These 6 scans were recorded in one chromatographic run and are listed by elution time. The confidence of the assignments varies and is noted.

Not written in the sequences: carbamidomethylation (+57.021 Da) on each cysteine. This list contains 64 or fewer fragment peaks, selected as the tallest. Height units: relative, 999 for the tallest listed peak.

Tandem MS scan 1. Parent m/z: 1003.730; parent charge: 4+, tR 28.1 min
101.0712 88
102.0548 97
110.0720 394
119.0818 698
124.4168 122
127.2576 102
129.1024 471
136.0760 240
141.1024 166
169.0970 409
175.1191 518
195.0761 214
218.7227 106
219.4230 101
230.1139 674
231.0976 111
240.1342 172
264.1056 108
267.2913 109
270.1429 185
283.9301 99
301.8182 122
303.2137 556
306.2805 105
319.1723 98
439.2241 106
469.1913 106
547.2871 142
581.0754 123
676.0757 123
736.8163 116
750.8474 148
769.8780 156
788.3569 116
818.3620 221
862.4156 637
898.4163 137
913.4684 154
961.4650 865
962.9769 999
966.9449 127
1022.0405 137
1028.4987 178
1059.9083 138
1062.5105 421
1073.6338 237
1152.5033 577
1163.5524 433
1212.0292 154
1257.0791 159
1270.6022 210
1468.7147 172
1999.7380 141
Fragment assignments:
- y9, 961.4650
- b2, 230.1139
- y17 2+, 862.4156
- y1, 175.1191
- y11, 1163.5524
- y10, 1062.5105
- imm(H), 110.0720
- b7, 818.3620
- int PAT, 270.1429
- y14, 1468.7147
- y15-NH3 2+, 769.8780
- y3, 319.1723
- imm(E), 102.0548
- imm(Q), 101.0712
Candidates, best first:
  TQSEESRPQSLQQPATSTTETPASPAHTTPQTQSTSGR with an M+1 precursor (prob. 40%)
  TQSEESRPQSLQ[Deamidated]QPATSTTETPASPAHTTPQTQSTSGR (prob. 5%)
  TQSEESRPQSLQQ[Deamidated]PATSTTETPASPAHTTPQTQSTSGR (prob. 5%)
  none of these (prob. 50%)

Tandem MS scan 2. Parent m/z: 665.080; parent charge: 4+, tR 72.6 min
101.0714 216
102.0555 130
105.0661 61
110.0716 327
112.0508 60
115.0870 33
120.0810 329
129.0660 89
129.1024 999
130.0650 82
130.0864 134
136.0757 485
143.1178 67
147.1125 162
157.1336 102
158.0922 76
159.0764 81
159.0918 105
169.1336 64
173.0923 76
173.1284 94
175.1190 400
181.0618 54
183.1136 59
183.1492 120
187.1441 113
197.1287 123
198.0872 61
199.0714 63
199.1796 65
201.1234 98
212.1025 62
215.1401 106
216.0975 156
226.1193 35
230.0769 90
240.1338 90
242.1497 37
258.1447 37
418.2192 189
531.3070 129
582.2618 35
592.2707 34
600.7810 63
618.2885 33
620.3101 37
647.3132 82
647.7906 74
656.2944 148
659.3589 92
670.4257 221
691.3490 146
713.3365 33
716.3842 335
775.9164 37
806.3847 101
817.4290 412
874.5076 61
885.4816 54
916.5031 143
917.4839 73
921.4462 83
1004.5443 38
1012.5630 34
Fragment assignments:
- y7, 817.4290
- y1, 175.1190
- y6, 716.3842
- imm(H), 110.0716
- imm(Q), 101.0714
- y3, 418.2192
- b2, 216.0975
- b11 2+, 656.2944
- y8, 916.5031
- imm(E), 102.0555
- y4, 531.3070
- imm(W), 159.0918
- y5, 659.3589
- int VTG-H2O, 240.1338
- y1-NH3, 158.0922
- b11-NH3 2+, 647.7906
- b2-NH3, 199.0714
- b2-H2O, 198.0872
- int VTG, 258.1447
- b5, 582.2618
- b10 2+, 592.2707
Candidates, best first:
  SQHQTKEEQSQITSQVTGQIGWR with an M+1 precursor (prob. 40%)
  SQHQTKEEQSQITSQ[Deamidated]VTGQIGWR (prob. 30%)
  SQHQTKEEQSQ[Deamidated]ITSQVTGQIGWR (prob. 20%)
  none of these (prob. 10%)

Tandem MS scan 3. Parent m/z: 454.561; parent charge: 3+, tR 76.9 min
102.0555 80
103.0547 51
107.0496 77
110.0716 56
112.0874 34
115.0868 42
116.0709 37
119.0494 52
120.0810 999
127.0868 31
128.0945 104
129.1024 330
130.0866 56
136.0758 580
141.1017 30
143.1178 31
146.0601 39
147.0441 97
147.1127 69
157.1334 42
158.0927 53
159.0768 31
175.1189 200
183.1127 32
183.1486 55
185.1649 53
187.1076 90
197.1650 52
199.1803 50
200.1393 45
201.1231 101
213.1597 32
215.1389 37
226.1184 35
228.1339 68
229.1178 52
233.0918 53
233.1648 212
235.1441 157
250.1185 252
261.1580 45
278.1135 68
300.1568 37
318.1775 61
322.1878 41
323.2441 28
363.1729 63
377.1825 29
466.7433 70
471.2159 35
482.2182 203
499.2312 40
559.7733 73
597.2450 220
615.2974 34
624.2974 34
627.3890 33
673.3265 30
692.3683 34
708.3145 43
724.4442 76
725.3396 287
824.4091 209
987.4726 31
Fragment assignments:
- imm(F), 120.0810
- imm(Y), 136.0758
- y5, 725.3396
- int NY-CO, 250.1185
- y4, 597.2450
- a2, 233.1648
- y6, 824.4091
- y3, 482.2182
- y1, 175.1189
- int IN, 228.1339
- int NY, 278.1135
- y5 2+, 363.1729
- y1-NH3, 158.0927
- int IN-CO, 200.1393
- b2, 261.1580
- y5-NH3, 708.3145
- y2, 322.1878
- imm(R-NH3), 112.0874
- y7, 987.4726
- int NYV, 377.1825
Candidates, best first:
  FINYVKN[Deamidated]CFR (prob. 99%)

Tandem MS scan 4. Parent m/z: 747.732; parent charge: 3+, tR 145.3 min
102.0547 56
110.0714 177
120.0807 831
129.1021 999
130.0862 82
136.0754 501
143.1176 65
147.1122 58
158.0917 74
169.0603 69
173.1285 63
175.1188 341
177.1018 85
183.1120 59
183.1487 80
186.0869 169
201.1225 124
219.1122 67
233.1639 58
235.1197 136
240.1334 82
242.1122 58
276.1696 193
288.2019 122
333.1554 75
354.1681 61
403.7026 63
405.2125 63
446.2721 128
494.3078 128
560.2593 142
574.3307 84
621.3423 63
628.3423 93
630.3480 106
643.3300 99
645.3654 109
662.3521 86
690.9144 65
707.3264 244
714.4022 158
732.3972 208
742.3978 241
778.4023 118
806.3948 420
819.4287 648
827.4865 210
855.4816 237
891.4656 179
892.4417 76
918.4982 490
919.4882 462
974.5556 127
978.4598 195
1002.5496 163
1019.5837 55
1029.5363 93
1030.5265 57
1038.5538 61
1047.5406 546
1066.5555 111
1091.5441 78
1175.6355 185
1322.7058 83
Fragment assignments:
- imm(F), 120.0807
- y8, 819.4287
- y10, 1047.5406
- y9, 918.4982
- b8, 919.4882
- b7, 806.3948
- y1, 175.1188
- b6, 707.3264
- b7-CH4SO, 742.3978
- b8-CH4SO, 855.4816
- y7, 732.3972
- int FK, 276.1696
- y11, 1175.6355
- int GQ, 186.0869
- b9-CH4SO, 1002.5496
- b5, 560.2593
- y2, 288.2019
- a7, 778.4023
- b9, 1066.5555
- y6, 645.3654
- b6-CH4SO, 643.3300
- y6-NH3, 628.3423
- y10-H2O, 1029.5363
- b11 2+, 662.3521
- y5, 574.3307
- y12, 1322.7058
- y1-NH3, 158.0917
- int AF, 219.1122
- int FKE, 405.2125
- b7 2+, 403.7026
- a9, 1038.5538
- b6 2+, 354.1681
- imm(E), 102.0547
Candidates, best first:
  M[Oxidation]RGQAFVIFKEVSSATNALR (prob. 99%)

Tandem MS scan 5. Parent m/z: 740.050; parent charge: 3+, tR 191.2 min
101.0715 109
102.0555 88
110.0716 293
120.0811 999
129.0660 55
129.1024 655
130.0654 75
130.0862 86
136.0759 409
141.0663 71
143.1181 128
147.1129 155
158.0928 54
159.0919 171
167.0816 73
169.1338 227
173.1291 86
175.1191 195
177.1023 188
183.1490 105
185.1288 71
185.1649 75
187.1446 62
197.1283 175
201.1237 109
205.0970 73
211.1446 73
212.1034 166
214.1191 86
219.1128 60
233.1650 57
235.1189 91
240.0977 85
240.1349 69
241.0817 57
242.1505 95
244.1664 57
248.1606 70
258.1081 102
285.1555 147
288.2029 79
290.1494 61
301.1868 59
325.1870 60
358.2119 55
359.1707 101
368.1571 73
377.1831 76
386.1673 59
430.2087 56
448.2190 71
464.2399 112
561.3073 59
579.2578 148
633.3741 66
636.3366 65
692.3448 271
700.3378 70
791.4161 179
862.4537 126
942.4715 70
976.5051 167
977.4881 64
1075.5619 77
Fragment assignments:
- imm(F), 120.0811
- y1-H2O, 129.1024
- y6, 692.3448
- y7, 791.4161
- y9, 976.5051
- b3-H2O, 212.1034
- y1, 147.1129
- y5, 579.2578
- int VNA, 285.1555
- y8, 862.4537
- y4, 464.2399
- imm(Q), 101.0715
- b4-H2O, 359.1707
- imm(E), 102.0555
- y1-NH3, 130.0862
- y10, 1075.5619
- b4, 377.1831
- int QEQ-H2O, 368.1571
- b2-H2O, 141.0663
- b5, 448.2190
- y2, 248.1606
- y12 2+, 636.3366
- int AFA, 290.1494
- int QPV, 325.1870
- int QEQ, 386.1673
- b6, 561.3073
- b5-H2O, 430.2087
Candidates, best first:
  ASAFALQEQPVVNAVIDDTTK with an M+1 precursor (prob. 75%)
  ASAFALQEQ[Deamidated]PVVNAVIDDTTK (prob. 10%)
  ASAFALQ[Deamidated]EQPVVNAVIDDTTK (prob. 5%)

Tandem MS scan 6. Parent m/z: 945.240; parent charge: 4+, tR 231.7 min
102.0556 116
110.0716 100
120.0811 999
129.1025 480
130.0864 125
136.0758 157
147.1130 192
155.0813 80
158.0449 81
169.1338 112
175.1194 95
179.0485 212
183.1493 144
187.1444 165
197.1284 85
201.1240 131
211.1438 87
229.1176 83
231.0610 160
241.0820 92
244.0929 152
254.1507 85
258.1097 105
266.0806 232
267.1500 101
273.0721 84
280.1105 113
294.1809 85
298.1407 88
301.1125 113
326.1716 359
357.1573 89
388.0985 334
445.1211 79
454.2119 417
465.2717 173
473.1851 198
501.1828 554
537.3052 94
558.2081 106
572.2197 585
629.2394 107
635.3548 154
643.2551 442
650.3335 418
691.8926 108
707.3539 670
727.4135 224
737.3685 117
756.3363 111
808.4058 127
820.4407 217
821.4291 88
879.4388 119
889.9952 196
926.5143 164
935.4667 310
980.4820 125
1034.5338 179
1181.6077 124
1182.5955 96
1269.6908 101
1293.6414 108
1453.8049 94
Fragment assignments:
- imm(F), 120.0811
- y6, 707.3539
- y1-H2O, 129.1025
- y5, 650.3335
- y3, 454.2119
- int PLD, 326.1716
- y8, 935.4667
- b13 2+, 727.4135
- y7, 820.4407
- b16 2+, 889.9952
- y1, 147.1130
- y9, 1034.5338
- b11 2+, 635.3548
- int GAD, 244.0929
- y1-NH3, 130.0864
- y10, 1181.6077
- imm(E), 102.0556
- int GGAD, 301.1125
- b12 2+, 691.8926
- b11, 1269.6908
- b13, 1453.8049
- int PVC, 357.1573
- int GPV, 254.1507
- y2, 294.1809
Candidates, best first:
  TNKPSRLPFLDIAPLDIGGADQEFFVDIGPVCFK with an M+1 precursor (prob. 90%)

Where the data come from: The material is from Homo sapiens. Interleukin 1-beta stimulated fibroblasts fractionated into nuclear proteins; bottom-up digestion, data-dependent LC-MS/MS on a Q Exactive Orbitrap, MaxQuant label-free quantification. The sample: material: fibroblast cells; treatment: interleukin 1-beta; extract: nuclear protein fraction; method: data-dependent LC-MS/MS, Q Exactive, label-free. The protease here was trypsin. The data were collected using HCD fragmentation.